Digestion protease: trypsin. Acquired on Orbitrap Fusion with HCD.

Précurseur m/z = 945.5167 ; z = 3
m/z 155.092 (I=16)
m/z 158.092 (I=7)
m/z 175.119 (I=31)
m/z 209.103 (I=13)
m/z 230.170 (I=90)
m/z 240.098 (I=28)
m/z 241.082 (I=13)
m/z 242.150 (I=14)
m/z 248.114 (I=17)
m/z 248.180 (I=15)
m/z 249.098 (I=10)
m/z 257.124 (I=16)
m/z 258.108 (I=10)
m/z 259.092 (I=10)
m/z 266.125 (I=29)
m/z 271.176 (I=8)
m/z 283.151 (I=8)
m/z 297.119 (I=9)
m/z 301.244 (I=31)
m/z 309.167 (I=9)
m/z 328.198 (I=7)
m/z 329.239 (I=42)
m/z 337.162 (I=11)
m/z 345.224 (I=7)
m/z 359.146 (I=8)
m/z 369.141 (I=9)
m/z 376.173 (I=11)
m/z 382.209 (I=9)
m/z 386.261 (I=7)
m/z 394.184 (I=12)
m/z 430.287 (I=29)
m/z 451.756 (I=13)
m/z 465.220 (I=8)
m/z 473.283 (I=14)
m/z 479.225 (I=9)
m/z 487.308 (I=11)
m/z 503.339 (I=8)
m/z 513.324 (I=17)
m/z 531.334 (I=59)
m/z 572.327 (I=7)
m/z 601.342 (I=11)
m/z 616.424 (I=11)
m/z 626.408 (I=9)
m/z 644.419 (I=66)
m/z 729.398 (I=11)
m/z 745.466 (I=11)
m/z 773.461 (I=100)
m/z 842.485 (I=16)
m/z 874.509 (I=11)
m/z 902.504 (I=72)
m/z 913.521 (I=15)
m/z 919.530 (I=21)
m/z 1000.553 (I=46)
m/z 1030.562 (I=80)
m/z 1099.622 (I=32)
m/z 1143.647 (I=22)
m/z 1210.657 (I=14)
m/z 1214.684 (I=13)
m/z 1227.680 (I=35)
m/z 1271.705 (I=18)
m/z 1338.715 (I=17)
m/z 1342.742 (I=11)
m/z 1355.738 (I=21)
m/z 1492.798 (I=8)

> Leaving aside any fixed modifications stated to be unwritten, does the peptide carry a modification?
Yes, this peptide carries a TMT 6/10/11-plex tag on the N-terminus.

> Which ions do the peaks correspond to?
175.119 y1, 345.224 y3, 473.283 y5, 601.342 y6, 729.398 y7, 842.485 y8, 913.521 y9, 1000.553 y10, 1099.622 y11, 1227.680 y12, 1355.738 y13, 1492.798 y14, 329.239 b1, 430.287 b2, 531.334 b3, 644.419 b4, 773.461 b5, 902.504 b6, 1030.562 b7, 1143.647 b8, 1214.684 b9, 1271.705 b10, 1342.742 b11, 158.092 y1-NH3, 271.176 y2-NH3, 328.198 y3-NH3, 1210.657 y12-NH3, 1338.715 y13-NH3, 513.324 b3-H2O, 626.408 b4-H2O, 301.244 a1, 503.339 a3, 616.424 a4, 745.466 a5, 874.509 a6, 209.103 int. AH, 240.098 int. EQ-H2O, 241.082 int. EE-H2O, 242.150 int. QL, 257.124 int. QQ, 258.108 int. EQ, 259.092 int. EE, 266.125 int. HQ, 337.162 int. AHQ, 394.184 int. HQQ, 465.220 int. AHQQ, 230.170 tag ion

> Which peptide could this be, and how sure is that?
1) [TMT6plex]-VTTLEEQLAGAHQQVSALQQGAGIR	99%

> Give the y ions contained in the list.
y1, y3, y5, y6, y7, y8, y9, y10, y11, y12, y13 and y14.

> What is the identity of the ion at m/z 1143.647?
It is b8 at m/z 1143.647: the first 8 residues (VTTLEEQL), charge 1+.

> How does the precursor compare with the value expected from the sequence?
The calculated m/z comes out at 945.5156, for an error of +1.2 ppm.

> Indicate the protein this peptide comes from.
Liprin-alpha-4 (Ppfia4, Q91Z80), residues 37 to 61.